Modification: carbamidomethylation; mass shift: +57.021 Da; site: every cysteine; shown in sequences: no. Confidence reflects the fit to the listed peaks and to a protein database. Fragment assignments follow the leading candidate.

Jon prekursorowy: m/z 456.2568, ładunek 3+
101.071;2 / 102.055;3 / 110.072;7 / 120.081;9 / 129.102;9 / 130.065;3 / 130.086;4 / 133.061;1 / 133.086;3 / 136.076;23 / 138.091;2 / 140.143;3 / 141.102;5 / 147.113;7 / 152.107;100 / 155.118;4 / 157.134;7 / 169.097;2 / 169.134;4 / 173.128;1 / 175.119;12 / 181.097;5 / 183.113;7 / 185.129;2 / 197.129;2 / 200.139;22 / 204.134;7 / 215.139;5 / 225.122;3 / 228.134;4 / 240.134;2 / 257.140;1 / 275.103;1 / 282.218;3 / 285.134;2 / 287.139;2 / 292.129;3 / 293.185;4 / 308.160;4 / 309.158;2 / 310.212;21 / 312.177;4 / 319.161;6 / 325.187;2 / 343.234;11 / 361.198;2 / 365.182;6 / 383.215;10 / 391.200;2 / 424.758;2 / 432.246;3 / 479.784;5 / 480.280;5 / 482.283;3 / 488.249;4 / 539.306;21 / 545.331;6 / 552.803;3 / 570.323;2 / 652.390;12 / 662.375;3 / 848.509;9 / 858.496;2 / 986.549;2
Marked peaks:
101.071  immonium Q
110.072  immonium H
136.076  immonium Y
175.119  y1
200.139  a2
228.134  b2
312.177  y2
383.215  y3
391.200  b3
424.758  y7 2+
480.280  y8-NH3 2+
482.283  y4
488.249  internal YQK[Crotonyl]
539.306  y5
570.323  y9 2+
652.390  y6
848.509  y7
Likeliest peptide: NLYQK[Crotonyl]LGVAHR
Conf.: 99%
Precursor error: -2.3 ppm | Backbone bonds with an ion: 9 of 10 | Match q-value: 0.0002 | Species: Escherichia coli | Neutral mass: 1365.749 Da

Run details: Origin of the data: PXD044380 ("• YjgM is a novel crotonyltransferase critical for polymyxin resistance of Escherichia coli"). The sample comes from Escherichia coli. Experimental condition: material: whole-cell protein; genotype: wild type; extract: crotonyl-lysine peptide enrichment. Protein digestion was performed with trypsin. Fragment spectra were generated by HCD and measured on Q Exactive.